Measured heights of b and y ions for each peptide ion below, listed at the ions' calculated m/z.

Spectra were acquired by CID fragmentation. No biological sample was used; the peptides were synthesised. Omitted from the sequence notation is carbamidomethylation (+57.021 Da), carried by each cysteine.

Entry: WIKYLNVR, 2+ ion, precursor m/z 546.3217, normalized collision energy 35
175.1190:3 (y1+)
274.1874:3 (y2+)
300.1707:15 (b2+)
332.6925:2 (y5++)
388.2303:15 (y3+)
396.7400:55 (y6++)
428.2656:4 (b3+)
453.2820:6 (y7++)
459.2658:3 (b7++)
501.3144:31 (y4+)
591.3289:10 (b4+)
664.3777:82 (y5+)
704.4130:4 (b5+)
792.4727:100 (y6+)
818.4559:2 (b6+)
905.5567:6 (y7+)
917.5244:3 (b7+)

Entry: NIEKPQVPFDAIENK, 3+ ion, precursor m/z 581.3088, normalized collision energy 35
228.1343:6 (b2+)
357.1768:2 (b3+)
405.2294:7 (b7++)
453.7558:3 (b8++)
467.2375:50 (y8++)
503.2824:1 (y4+)
516.7717:2 (y9++)
574.3195:2 (y5+)
629.3273:2 (y11++)
676.8641:1 (b12++)
689.3464:3 (y6+)
693.3748:5 (y12++)
710.3832:3 (b6+)
757.8961:100 (y13++)
798.4069:1 (b14++)
809.4516:17 (b7+)
814.4381:2 (y14++)
836.4149:2 (y7+)
933.4677:16 (y8+)

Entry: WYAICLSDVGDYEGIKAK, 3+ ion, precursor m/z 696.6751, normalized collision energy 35
323.2001:3 (y6++)
350.1499:7 (b2+)
404.7318:2 (y7++)
421.1870:6 (b3+)
490.7560:2 (y9++)
516.3504:1 (y5+)
534.2711:3 (b4+)
540.2902:13 (y10++)
597.8037:3 (y11++)
777.8771:26 (y14++)
807.3858:1 (b6+)
808.4564:2 (y7+)
834.4191:28 (y15++)
869.9376:100 (y16++)
923.4833:2 (y8+)
951.4693:17 (y17++)
971.4562:3 (b17++)
980.5048:4 (y9+)

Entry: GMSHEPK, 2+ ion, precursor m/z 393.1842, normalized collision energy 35
147.1128:14 (y1+)
189.0692:9 (b2+)
207.0837:2 (b4++)
244.1656:78 (y2+)
255.6372:6 (y4++)
276.1013:4 (b3+)
299.1532:36 (y5++)
320.1314:3 (b6++)
364.6734:18 (y6++)
373.2082:7 (y3+)
413.1602:7 (b4+)
510.2671:13 (y4+)
542.2028:100 (b5+)
597.2991:58 (y5+)
639.2555:6 (b6+)

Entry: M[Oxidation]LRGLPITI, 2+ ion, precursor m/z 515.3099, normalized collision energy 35
233.1496:25 (y2+)
342.6967:2 (b6++)
385.2502:2 (y7++)
399.2387:3 (b7++)
417.2278:1 (b3+)
443.2864:24 (y4+)
449.7626:100 (b8++)
587.3334:27 (b5+)
797.4702:45 (b7+)
898.5179:9 (b8+)

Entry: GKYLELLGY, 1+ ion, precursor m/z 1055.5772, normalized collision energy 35
462.2711:5 (b4+)
591.3137:10 (b5+)
704.3978:31 (b6+)
817.4818:100 (b7+)
870.4608:1 (y7+)
874.5033:39 (b8+)

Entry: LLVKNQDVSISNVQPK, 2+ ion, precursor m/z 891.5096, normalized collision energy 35
326.2438:8 (b3+)
372.2242:8 (y3+)
454.3388:6 (b4+)
471.2926:5 (y4+)
486.2797:4 (y9++)
568.3817:21 (b5+)
585.3355:21 (y5+)
599.3455:2 (b11++)
656.3670:4 (b12++)
664.8439:2 (y12++)
672.3675:56 (y6+)
696.4403:13 (b6+)
705.9012:5 (b13++)
728.8914:100 (y13++)
769.9305:11 (b14++)
778.4255:90 (y14++)
785.4516:21 (y7+)
811.4672:38 (b7+)
818.4568:4 (b15++)
834.9676:5 (y15++)
872.4836:72 (y8+)
910.5356:23 (b8+)
971.5520:59 (y9+)
997.5677:8 (b9+)
1086.5790:43 (y10+)
1110.6517:23 (b10+)
1197.6837:17 (b11+)
1214.6376:35 (y11+)
1311.7267:13 (b12+)
1328.6804:93 (y12+)
1410.7952:18 (b13+)
1456.7754:10 (y13+)
1538.8536:34 (b14+)
1555.8439:3 (y14+)

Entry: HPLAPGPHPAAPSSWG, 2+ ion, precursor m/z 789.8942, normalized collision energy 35
235.1190:16 (b2+)
262.1186:1 (y2+)
348.2030:2 (b3+)
349.1506:4 (y3+)
419.2401:10 (b4+)
436.1827:1 (y4+)
455.2143:1 (y9++)
488.2616:2 (b10++)
516.2929:2 (b5+)
523.7802:2 (b11++)
533.2354:45 (y5+)
573.3143:4 (b6+)
580.7778:3 (y12++)
604.2725:16 (y6+)
615.8226:7 (b13++)
659.3386:9 (b14++)
670.3671:6 (b7+)
672.8384:4 (y14++)
675.3097:6 (y7+)
721.3647:100 (y15++)
752.3782:42 (b15++)
772.3624:61 (y8+)
807.4260:14 (b8+)
909.4213:5 (y9+)
975.5159:10 (b10+)
1006.4741:2 (y10+)
1046.5530:34 (b11+)
1063.4956:4 (y11+)
1160.5483:37 (y12+)
1231.5854:29 (y13+)
1344.6696:51 (y14+)
1441.7223:5 (y15+)